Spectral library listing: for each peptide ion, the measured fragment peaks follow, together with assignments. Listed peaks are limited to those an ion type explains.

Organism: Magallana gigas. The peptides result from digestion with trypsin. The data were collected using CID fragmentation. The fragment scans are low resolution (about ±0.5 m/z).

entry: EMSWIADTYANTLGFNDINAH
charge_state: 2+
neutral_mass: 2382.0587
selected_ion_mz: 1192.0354
mz: [569.3, 683.3, 684.3, 830.4, 831.4, 870.4, 887.4, 888.4, 916.4, 1000.4, 1001.4, 1009.7, 1079.3, 1097.4, 1101.5, 1102.5, 1150.4, 1151.4, 1168.4, 1215.5, 1216.6, 1286.6, 1287.6, 1365.5, 1383.6, 1449.6, 1450.6, 1478.7, 1496.6, 1497.7, 1550.7, 1551.7, 1648.7, 1665.8, 1666.7, 1672.7, 1700.7, 1701.7, 1736.7, 1737.8]
rel: [112, 272, 82, 119, 78, 82, 999, 360, 129, 375, 180, 80, 112, 82, 229, 119, 180, 121, 127, 372, 129, 406, 301, 102, 105, 341, 285, 222, 218, 104, 205, 159, 139, 198, 190, 76, 81, 88, 267, 281]
label: ["y5", "y6", "y6 iso1", "y7", "y7 iso1", "y8-NH3", "y8", "y8 iso1", "b8-H2O", "y9", "y9 iso1", "y18-H2O^2+", "b9-H2O", "b9", "y10", "y10 iso1", "b10-H2O", "b10-H2O iso1", "b10", "y11", "y11 iso1", "y12", "y12 iso1", "b12-H2O", "b12", "y13", "y13 iso1", "b13-H2O", "b13", "b13 iso1", "y14", "y14 iso1", "y15-NH3", "y15", "y15 iso1", "a15", "b15", "b15 iso1", "y16", "y16 iso1"]
Certainty: 99%